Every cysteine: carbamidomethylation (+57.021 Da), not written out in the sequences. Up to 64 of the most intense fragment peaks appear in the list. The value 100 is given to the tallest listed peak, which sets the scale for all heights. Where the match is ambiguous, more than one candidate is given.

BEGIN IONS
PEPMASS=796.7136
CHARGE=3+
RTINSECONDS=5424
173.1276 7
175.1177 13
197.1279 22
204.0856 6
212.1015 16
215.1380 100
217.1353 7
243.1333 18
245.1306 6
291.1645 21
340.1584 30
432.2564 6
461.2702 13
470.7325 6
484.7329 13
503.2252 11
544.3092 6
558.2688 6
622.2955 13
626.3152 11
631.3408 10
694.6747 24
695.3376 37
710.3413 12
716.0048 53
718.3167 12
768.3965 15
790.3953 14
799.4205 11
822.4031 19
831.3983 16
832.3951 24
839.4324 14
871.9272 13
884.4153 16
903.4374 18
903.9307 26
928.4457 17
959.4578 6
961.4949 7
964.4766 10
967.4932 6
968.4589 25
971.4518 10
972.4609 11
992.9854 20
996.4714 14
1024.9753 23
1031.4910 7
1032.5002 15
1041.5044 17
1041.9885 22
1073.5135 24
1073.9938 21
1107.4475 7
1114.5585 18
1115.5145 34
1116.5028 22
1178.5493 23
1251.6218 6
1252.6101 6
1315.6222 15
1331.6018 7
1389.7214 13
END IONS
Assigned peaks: 291.1645 -> y3 +GSK, 461.2702 -> y5 +GL, 695.3376 -> y7 +SM[Oxidation], 832.3951 -> y8 +H, 903.4374 -> y9 +A, 1031.4910 -> y10 +Q, 1178.5493 -> y11 +F, 1315.6222 -> y12 +H, 822.4031 -> y15 2+ +TNL, 903.9307 -> y16 2+ +Y, 996.4714 -> y18 2+ +GQ, 1024.9753 -> y19 2+ +G, 716.0048 -> y20 3+ +P, 243.1333 -> b2 +EI, 1073.5135 -> b10, 544.3092 -> y6-CH4SO, 631.3408 -> y7-CH4SO, 768.3965 -> y8-CH4SO, 839.4324 -> y9-CH4SO, 967.4932 -> y10-CH4SO, 1114.5585 -> y11-CH4SO, 1251.6218 -> y12-CH4SO, 790.3953 -> y15-CH4SO 2+, 871.9272 -> y16-CH4SO 2+, 959.4578 -> y17-NH3 2+, 964.4766 -> y18-CH4SO 2+, 992.9854 -> y19-CH4SO 2+, 215.1380 -> a2, 212.1015 -> int. PGG, 340.1584 -> int. PGGQ, 503.2252 -> int. PGGQY
Best match: EIPGGQYTNLHFQAHSM[Oxidation]GLGSK
Certainty: 99%
Error: -5.8 ppm
Share of listed intensity explained: 59%
Bonds covered: 13 of 21
Observed mass: 2387.119 Da

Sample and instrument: In terms of species, the sample is from Mus musculus. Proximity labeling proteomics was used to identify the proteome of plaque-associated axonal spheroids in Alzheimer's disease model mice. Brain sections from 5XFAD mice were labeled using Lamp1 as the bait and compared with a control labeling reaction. Sample conditions: treatment: proximity labeling with Lamp1 bait. The peptides come from proteins digested with trypsin. Mass spectrometer Q Exactive, fragmentation HCD.